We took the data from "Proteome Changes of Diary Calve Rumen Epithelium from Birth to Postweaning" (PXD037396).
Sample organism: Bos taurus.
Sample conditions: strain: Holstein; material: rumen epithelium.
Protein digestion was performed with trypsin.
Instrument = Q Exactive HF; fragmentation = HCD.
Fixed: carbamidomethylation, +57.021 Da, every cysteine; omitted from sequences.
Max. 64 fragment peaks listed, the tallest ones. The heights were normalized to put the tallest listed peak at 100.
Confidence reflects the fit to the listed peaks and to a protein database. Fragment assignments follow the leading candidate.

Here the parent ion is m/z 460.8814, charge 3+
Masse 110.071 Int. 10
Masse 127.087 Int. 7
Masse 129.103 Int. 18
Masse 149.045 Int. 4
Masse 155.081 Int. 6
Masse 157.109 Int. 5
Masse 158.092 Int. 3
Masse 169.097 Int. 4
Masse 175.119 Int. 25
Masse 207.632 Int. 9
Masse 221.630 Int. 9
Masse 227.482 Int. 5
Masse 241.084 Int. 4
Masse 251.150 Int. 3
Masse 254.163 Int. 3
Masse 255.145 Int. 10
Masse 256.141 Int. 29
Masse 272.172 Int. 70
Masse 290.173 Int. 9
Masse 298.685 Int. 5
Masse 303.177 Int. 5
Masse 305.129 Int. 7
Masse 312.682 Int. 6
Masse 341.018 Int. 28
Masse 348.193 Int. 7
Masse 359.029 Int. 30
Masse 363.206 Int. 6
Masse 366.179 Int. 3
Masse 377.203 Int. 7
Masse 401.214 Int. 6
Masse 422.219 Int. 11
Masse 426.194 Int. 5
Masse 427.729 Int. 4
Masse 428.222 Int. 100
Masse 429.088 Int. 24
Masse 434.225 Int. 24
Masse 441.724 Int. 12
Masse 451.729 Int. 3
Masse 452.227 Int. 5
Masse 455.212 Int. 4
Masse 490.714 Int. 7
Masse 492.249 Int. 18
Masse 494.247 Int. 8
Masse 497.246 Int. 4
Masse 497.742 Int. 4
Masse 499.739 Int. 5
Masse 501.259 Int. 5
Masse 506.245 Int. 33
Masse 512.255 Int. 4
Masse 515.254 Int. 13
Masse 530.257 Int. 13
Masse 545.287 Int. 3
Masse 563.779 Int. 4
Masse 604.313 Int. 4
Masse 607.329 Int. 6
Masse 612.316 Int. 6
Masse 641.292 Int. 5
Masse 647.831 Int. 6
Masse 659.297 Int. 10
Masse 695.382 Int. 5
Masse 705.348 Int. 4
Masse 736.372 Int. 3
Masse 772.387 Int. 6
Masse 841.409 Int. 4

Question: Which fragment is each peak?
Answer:
  157.109 b2²⁺
  158.092 y1-NH3
  175.119 y1
  221.630 b3²⁺
  254.163 y2-H2O
  255.145 y2-NH3
  256.141 b4-H3PO4²⁺
  272.172 y2
  305.129 b4²⁺
  312.682 b5-H3PO4²⁺
  377.203 b6-H3PO4²⁺
  401.214 y3
  426.194 b6²⁺
  428.222 prec-H3PO4³⁺
  441.724 b7-H3PO4²⁺
  490.714 b7²⁺
  506.245 b8-H3PO4²⁺
  530.257 y4
  563.779 y9-H3PO4²⁺
  641.292 y5-H2O
  659.297 y5
  772.387 y6
  841.409 y7-H3PO4

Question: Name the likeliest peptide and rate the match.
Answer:
#1 RRES(ph)LEEEPR	near certain

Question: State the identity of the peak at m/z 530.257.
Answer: The annotation at m/z 530.257 is y4, which stands for the last 4 residues (EEPR), charge 1+.

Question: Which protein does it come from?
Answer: Epidermal growth factor receptor kinase substrate 8-like protein 2 (EPS8L2, G5E5T1), residues 375 to 384.